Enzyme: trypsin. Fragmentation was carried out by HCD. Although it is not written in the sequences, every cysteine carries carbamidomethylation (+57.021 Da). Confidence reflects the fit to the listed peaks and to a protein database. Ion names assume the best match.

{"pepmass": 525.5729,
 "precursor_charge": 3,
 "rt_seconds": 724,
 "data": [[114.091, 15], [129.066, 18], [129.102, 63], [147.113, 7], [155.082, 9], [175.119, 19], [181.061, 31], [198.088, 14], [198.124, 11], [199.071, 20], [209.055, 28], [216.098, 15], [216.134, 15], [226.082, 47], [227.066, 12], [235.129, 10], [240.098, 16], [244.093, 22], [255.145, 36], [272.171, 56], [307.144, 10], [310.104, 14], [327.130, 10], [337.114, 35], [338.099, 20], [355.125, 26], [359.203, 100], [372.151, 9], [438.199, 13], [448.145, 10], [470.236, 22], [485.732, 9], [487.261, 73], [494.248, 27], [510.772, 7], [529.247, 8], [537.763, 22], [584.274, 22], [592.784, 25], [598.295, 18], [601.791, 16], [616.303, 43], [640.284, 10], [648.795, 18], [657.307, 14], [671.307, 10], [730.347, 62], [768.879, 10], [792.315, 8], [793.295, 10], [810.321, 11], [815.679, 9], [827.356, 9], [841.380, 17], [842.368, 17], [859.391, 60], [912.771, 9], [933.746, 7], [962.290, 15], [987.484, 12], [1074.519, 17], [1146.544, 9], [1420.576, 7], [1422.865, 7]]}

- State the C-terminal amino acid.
  R (arginine).

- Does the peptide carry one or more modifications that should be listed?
  The answer is no.

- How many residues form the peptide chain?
  The peptide has 13 residues.

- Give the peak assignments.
  - 175.119: y1
- 198.124: internal SK-H2O
- 216.098: a2
- 216.134: internal SK
- 226.082: b2-H2O
- 227.066: b2-NH3
- 235.129: y4-H2O++
- 244.093: b2
- 255.145: y2-NH3
- 272.171: y2
- 355.125: b3-H2O
- 359.203: y3
- 372.151: internal NEQ
- 470.236: y4-NH3
- 485.732: y8-NH3++
- 487.261: y4
- 494.248: y8++
- 529.247: y9-NH3++
- 537.763: y9++
- 592.784: y10-H2O++
- 598.295: y5-H2O
- 601.791: y10++
- 616.303: y5
- 657.307: y11-H2O++
- 730.347: y6
- 827.356: b7-H2O
- 841.380: y7-H2O
- 842.368: y7-NH3
- 859.391: y7
- 987.484: y8
- 1074.519: y9

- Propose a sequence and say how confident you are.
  {"ENEQSKENEQSPR": 0.99}

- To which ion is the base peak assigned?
  It is y3 at m/z 359.203: the last 3 residues (SPR), charge 1+.

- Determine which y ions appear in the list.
  y1, y2, y3, y4, y5, y6, y7, y8, y9 and y10.

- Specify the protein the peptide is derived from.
  Calcium-binding tyrosine phosphorylation-regulated protein (CABYR, O75952), residues 329 to 341.

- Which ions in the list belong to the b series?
  b2.